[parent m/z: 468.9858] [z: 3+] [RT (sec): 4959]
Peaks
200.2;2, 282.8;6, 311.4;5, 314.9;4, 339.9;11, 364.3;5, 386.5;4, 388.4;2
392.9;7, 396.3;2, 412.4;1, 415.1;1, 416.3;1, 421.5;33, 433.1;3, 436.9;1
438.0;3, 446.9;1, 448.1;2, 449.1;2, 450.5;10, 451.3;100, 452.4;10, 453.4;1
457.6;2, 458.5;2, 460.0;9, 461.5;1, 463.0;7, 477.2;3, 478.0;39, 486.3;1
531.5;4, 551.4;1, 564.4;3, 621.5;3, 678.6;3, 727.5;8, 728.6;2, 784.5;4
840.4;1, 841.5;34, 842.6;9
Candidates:
  [+304.2071]-ILPVGGIK[+304.2071], 0.98
Chemical formula: C54[13C]14H119N11[15N]4O15
Bond coverage: 5 of 7
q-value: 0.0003
Measured neutral mass: 1403.936 Da
Stretches of unproven order: I1-L2, P3-V4
Explained peaks: 282.8 is y2^2 | 311.4 is y3^2 | 339.9 is y4^2 | 364.3 is b4^2 | 392.9 is b5^2 | 421.5 is b6^2 | 438.0 is y6^2 | 451.3 is y1 | 452.4 is y1 M+1 | 463.0 is precursor-H2O^3 | 478.0 is b7^2 | 531.5 is b2 | 564.4 is y2 | 621.5 is y3 | 678.6 is y4 | 727.5 is b4 | 728.6 is b4 M+1 | 784.5 is b5 | 841.5 is b6 | 842.6 is b6 M+1

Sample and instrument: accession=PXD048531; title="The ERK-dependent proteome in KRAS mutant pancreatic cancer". Sample organism: Homo sapiens. Conditions of this sample: material: cultured cells; health: pancreatic ductal adenocarcinoma (KRAS mutant); extract: total peptides (global proteome); multiplexed conditions: SCH772984 1 uM vs vehicle (DMSO), 1 h and 24 h; fraction: 8. Peptides were generated by digestion with trypsin. Instrument: Orbitrap Fusion Lumos, CID. Fragment masses are of low resolution, good to about 0.5 m/z.